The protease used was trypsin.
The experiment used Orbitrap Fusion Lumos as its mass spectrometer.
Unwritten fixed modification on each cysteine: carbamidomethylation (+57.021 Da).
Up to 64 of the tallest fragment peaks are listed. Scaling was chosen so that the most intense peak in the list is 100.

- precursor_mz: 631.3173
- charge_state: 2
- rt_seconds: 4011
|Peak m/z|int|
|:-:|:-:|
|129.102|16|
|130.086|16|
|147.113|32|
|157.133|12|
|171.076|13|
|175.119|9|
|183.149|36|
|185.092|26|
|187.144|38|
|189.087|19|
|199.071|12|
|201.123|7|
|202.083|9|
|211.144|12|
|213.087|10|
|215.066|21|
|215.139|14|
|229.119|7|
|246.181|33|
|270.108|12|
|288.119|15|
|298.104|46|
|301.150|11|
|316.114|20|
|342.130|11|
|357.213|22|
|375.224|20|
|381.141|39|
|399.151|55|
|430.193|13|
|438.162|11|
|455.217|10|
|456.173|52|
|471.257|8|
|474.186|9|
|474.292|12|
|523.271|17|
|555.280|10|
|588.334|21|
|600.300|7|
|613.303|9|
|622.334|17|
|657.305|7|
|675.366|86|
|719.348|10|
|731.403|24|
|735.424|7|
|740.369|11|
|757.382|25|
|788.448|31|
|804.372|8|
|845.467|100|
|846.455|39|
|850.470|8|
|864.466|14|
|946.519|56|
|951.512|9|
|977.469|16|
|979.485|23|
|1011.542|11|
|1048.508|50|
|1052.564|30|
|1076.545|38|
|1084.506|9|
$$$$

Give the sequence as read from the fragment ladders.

The precursor at m/z 631.3173, charge 2+, has a neutral mass of 1260.620 Da.

y series, read from the C-terminus, beginning at water plus a proton (19.018):
y1 147.113: +128.095 = K
y2 246.181: +99.068 = V
y3 375.224: +129.043 = E
y4 474.292: +99.068 = V
y5 588.334: +114.042 = N
y6 675.366: +87.032 = S
y7 788.448: +113.082 = L/I
y8 845.467: +57.019 = G
y9 946.519: +101.052 = T
Difference between MH+ and the last y ion: 315.11 = a mass that would fit E + W

The b ions, taken from the N-terminus, build up from a proton (1.007):
b? 215.066: +214.059 = residues left unassigned
b? 316.114: +101.048 = T
b? 474.186: +158.072 = a mass that would fit A + S, or G + T

The steps fix [214.059]TTGLSNVEVK, where a mass stands for residues that they leave open. L is written for L/I.

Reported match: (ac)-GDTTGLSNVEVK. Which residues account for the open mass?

214.059: (ac)-GD, 214.059 by calculation
The whole peptide comes to 1260.620 Da, against 1260.620 measured.

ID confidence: confident, 99%
Assigned peaks:
y1-H2O	129.102
y1-NH3	130.086
y1	147.113
internal LS	201.123
internal SN	202.083
b2	215.066
internal VE	229.119
y2	246.181
a3	288.119
b3-H2O	298.104
internal SNV	301.150
b3	316.114
y3-H2O	357.213
y3	375.224
b4-H2O	399.151
internal SNVE	430.193
b5-H2O	456.173
b5	474.186
y4	474.292
y5	588.334
y6	675.366
y7	788.448
y8	845.467
y9	946.519